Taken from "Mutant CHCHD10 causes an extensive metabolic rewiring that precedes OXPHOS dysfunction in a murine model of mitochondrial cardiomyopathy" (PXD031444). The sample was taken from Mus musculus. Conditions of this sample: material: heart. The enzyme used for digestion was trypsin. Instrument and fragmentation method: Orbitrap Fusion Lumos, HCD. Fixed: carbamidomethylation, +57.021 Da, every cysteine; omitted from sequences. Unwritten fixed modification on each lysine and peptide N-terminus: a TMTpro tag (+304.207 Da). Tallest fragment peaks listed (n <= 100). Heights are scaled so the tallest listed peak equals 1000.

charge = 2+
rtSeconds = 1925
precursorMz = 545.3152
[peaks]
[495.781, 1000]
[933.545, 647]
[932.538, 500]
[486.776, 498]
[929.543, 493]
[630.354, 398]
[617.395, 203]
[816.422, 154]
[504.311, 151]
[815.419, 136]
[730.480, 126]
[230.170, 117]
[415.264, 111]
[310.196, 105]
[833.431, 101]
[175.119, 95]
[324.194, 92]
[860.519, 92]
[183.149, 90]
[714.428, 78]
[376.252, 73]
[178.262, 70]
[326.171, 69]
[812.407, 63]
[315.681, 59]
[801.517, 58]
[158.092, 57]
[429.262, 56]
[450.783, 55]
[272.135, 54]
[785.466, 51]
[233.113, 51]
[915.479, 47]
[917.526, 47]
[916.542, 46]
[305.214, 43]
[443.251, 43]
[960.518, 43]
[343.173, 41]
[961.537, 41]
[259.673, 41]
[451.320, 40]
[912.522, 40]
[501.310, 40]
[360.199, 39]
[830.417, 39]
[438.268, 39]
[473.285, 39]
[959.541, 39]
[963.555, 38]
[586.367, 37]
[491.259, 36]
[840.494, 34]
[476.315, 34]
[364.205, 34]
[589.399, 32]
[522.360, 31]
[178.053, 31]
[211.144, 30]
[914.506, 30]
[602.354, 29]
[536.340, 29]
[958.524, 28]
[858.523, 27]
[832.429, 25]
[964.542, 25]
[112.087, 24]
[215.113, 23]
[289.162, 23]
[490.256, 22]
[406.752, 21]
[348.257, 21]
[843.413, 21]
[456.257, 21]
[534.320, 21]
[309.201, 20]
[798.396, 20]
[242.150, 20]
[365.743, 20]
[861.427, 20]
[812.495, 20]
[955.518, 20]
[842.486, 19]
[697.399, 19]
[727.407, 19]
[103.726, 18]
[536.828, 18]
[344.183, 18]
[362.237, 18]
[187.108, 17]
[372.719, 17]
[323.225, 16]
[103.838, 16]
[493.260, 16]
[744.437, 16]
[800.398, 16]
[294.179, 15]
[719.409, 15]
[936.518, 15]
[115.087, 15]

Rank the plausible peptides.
{"GREPIDV": 0.98}

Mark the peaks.
* 486.776 = b6++
* 630.354 = b3-NH3
* 429.262 = b5++
* 233.113 = y2
* 305.214 = whole tag
* 443.251 = y4
* 501.310 = b2-NH3
* 840.494 = b5-NH3
* 364.205 = b4-NH3++
* 112.087 = immonium R-NH3
* 955.518 = b6-NH3
* 727.407 = b4-NH3
* 362.237 = b1
* 372.719 = b4++
* 744.437 = b4
Likely co-fragmented peptide: AQILAGGR, charge 2, m/z 545.34; its peaks: y1 175.119, y3 289.162, y4 360.199, y5 473.285, b2 504.311, y6 586.367, b3 617.395, y7 714.428, b4 730.480, b5 801.517